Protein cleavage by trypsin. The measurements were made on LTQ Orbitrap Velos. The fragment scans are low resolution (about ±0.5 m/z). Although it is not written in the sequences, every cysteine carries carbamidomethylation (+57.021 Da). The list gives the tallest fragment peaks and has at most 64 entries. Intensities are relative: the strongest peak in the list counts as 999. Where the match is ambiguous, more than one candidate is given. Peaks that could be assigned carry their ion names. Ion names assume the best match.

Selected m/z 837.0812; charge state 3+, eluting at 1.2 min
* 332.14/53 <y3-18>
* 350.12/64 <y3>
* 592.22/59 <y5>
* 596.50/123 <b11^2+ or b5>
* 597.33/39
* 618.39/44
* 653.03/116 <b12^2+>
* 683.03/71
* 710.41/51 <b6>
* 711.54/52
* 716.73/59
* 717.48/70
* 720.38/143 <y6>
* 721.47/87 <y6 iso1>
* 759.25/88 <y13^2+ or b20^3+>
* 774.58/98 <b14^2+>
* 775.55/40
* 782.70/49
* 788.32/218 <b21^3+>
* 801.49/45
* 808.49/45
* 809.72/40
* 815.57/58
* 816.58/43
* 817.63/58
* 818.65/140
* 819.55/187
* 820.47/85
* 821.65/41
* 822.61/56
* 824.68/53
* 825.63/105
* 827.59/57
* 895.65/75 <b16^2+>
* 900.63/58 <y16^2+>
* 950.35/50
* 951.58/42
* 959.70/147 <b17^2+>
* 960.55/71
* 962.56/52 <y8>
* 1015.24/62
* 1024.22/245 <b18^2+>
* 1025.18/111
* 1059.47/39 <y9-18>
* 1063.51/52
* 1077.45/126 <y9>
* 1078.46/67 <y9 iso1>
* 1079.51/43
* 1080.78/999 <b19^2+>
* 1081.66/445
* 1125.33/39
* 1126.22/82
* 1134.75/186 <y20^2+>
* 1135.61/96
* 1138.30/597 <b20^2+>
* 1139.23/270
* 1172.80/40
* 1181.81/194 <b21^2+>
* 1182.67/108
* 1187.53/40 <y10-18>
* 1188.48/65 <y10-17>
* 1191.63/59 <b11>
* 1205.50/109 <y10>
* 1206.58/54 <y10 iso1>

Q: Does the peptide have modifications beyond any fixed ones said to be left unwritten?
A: No, none.

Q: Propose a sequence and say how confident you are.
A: LKPQENPNAQAIQDELKEIDSE, probability 99%

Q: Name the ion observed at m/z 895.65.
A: The peak at m/z 895.65 is assigned to b16^2+, which represents the first 16 residues (LKPQENPNAQAIQDEL), charge 2+.

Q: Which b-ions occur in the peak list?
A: b6, b11, b12, b14, b16, b17, b18, b19, b20 and b21.

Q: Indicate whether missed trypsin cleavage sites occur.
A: Yes, 1; the enzyme did not cut after K17.